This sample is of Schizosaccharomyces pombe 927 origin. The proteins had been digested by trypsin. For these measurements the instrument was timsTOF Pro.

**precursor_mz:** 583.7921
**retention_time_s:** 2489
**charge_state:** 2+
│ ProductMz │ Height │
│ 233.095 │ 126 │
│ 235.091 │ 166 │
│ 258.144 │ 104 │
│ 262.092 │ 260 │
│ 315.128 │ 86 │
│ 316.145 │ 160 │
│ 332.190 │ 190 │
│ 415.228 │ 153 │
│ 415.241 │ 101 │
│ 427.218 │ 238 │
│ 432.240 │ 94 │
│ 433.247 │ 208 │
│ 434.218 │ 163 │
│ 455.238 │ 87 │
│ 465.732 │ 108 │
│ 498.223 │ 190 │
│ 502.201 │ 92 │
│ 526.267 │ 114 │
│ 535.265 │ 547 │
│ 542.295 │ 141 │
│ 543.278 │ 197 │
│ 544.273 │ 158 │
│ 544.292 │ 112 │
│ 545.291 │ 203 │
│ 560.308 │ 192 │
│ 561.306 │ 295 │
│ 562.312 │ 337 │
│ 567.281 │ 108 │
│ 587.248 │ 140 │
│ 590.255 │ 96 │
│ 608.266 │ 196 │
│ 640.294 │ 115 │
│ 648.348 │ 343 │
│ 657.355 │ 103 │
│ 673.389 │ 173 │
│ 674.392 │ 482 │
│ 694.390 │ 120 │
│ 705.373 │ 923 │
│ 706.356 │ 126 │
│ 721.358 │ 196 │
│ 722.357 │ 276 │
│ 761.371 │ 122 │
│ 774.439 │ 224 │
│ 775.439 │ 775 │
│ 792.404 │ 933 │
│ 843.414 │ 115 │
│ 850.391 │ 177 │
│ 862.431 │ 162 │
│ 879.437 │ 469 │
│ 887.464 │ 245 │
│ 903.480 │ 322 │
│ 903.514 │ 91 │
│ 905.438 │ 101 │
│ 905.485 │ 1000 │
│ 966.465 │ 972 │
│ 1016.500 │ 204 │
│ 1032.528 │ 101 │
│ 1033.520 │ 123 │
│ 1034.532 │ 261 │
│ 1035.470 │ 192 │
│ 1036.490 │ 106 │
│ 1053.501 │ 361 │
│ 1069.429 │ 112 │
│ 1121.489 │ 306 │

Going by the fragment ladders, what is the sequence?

The precursor m/z of 583.7921 at charge 2+ translates to a neutral mass of 1165.570 Da.

Take water plus a proton (19.018) as the start and read the y series from the C-terminus:
y 434.218: +415.200 = an open gap
y 535.265: +101.047 = T
y 648.348: +113.083 = L/I
y 705.373: +57.025 = G
y 792.404: +87.031 = S
y 879.437: +87.033 = S
y 966.465: +87.028 = S
y 1053.501: +87.036 = S
From the end of the y ladder to the whole peptide (MH+): 113.08 = L/I

From these steps alone: LSSSSGLT[415.200 Da]. Any L could be I.

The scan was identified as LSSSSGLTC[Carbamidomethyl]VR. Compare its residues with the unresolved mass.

The gap of 415.200 is C[Carbamidomethyl]VR, calculated 415.200.
The whole peptide comes to 1165.576 Da, against 1165.570 measured.

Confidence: almost certain, 99%
Fragment assignments: 966.465: y9+; 792.404: y7+; 705.373: y6+; 535.265: y4+; 879.437: y8+; 1053.501: y10+; 648.348: y5+; 434.218: y3+; 258.144: SGL internal